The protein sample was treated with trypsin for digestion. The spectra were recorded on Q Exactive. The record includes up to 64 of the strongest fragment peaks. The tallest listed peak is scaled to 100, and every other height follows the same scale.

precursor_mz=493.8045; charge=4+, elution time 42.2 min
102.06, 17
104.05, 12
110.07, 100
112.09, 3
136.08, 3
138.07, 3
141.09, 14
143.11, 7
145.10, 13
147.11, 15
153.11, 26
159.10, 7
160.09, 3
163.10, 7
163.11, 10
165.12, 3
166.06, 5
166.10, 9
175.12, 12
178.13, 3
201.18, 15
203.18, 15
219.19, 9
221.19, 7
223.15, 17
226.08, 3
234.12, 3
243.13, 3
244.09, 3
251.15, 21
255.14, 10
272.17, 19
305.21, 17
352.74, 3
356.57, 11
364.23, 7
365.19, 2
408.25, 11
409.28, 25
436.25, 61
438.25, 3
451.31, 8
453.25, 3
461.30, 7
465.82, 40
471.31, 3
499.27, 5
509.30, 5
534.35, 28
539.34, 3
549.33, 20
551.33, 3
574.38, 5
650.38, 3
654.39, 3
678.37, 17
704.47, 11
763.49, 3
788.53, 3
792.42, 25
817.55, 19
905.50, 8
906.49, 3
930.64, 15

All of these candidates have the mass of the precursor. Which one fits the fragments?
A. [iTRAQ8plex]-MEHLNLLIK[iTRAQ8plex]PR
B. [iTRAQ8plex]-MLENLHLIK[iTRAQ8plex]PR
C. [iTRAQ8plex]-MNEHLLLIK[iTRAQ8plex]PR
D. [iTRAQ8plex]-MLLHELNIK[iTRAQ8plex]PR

B
Matched b and y ions: 9 for A, 15 for B, 9 for C and 8 for D.

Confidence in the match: very strong
Fragment assignments: y1 at 175.12; y2 at 272.17; y3 at 704.47; y3++ at 352.74; y4 at 817.55; y4++ at 409.28; y5 at 930.64; y5++ at 465.82; y6++ at 534.35; y6+++ at 356.57; b1 at 436.25; b2 at 549.33; b3 at 678.37; b4 at 792.42; b5 at 905.50; y2-NH3 at 255.14; a1 at 408.25; a3 at 650.38; LH-CO internal at 223.15; EN-H2O internal at 226.08; LE internal at 243.13; EN internal at 244.09; LH internal at 251.15; LHL internal at 364.23; NLH internal at 365.19; Imm-E at 102.06; Imm-M at 104.05; Imm-H at 110.07; Imm-R-NH3 at 112.09